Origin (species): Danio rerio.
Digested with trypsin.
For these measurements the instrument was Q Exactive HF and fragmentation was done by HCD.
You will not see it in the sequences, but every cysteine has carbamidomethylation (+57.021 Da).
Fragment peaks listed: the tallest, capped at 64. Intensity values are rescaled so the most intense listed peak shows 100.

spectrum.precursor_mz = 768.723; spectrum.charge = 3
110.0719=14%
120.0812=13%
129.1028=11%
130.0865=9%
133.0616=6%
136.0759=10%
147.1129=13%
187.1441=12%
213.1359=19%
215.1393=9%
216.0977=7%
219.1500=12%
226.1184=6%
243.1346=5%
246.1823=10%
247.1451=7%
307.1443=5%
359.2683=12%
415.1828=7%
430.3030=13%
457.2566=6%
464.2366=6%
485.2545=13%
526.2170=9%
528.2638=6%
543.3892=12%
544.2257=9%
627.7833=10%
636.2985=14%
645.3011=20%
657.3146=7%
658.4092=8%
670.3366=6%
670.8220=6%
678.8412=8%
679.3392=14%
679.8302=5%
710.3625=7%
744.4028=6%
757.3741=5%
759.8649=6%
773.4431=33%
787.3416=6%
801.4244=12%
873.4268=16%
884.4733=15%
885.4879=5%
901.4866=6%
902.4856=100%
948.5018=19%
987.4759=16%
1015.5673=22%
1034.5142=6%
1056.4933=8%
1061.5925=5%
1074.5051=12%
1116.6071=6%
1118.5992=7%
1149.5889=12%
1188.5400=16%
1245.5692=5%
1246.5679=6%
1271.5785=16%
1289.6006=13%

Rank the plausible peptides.
#1 VFTHPQYNSNTIEN(+0.98)DIALVK (99%)

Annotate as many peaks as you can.
902.4856 (y8); 773.4431 (y7); 1015.5673 (y9); 645.3011 (b11++); 1271.5785 (b11-H2O); 1188.5400 (b10); 987.4759 (b8); 873.4268 (b7); 884.4733 (y8-H2O); 636.2985 (b11-H2O++); 110.0719 (imm H); 430.3030 (y4); 485.2545 (b4); 1289.6006 (b11); 147.1129 (y1); 120.0812 (imm F); 219.1500 (a2); 359.2683 (y3); 187.1441 (internal TI-CO); 543.3892 (y5); 1074.5051 (b9); 129.1028 (y1-H2O); 246.1823 (y2); 136.0759 (imm Y); 215.1393 (internal TI); 130.0865 (y1-NH3); 1056.4933 (b9-H2O); 658.4092 (y6); 247.1451 (b2); 415.1828 (internal N(+0.98)DIA); 710.3625 (b6); 216.0977 (internal NT); 457.2566 (a4); 1116.6071 (y10); 226.1184 (internal PQ); 243.1346 (internal IE)

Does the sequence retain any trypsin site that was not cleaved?
Missed cleavages: none.

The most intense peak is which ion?
The peak at m/z 902.4856 comes from y8, that is, the last 8 residues (ENDIALVK), charge 1+.

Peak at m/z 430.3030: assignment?
m/z 430.3030 = y4; the last 4 residues (ALVK), charge 1+.